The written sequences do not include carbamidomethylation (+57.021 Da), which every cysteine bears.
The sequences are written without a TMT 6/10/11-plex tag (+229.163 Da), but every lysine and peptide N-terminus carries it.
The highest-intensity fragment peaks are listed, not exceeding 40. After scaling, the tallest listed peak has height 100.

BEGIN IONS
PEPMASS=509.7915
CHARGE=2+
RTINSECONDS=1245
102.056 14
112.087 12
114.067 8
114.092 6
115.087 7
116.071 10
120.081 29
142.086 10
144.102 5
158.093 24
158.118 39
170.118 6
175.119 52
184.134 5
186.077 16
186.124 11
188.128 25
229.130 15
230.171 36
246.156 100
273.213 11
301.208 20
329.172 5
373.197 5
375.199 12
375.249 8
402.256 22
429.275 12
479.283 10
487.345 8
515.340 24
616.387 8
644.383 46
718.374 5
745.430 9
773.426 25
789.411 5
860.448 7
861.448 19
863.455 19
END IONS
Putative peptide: ATLEEAR
Match confidence: 99%
Other contenders: n/a
Formula: C40[13C]4H76N11[15N]O15
Mass error: +2.6 ppm
Backbone bonds with an ion: 6 of 6
Source protein: Puromycin-sensitive aminopeptidase (Npepps, Q11011)
Protein's organism: Mus musculus
Measured neutral mass: 1017.568 Da
Assignments: 175.119 -> y1, 246.156 -> y2, 375.199 -> y3, 718.374 -> y6, 301.208 -> b1, 402.256 -> b2, 515.340 -> b3, 644.383 -> b4, 773.426 -> b5, 158.093 -> y1-NH3, 229.130 -> y2-NH3, 273.213 -> a1, 487.345 -> a3, 616.387 -> a4, 745.430 -> a5, 102.056 -> immonium E, 112.087 -> immonium R-NH3, 230.171 -> tag ion

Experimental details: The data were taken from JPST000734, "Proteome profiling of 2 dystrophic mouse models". This one is from Mus musculus. Sample details: strain: C57BL/6 background; material: tibialis anterior muscle; health: mixed: healthy and Duchenne muscular dystrophy models; multiplexed genotypes: wild type, mdx, mdx52 (3 mice each); fraction: IEF fraction 47. Peptides were generated by digestion with trypsin. Fragment spectra were generated by HCD and measured on Q Exactive.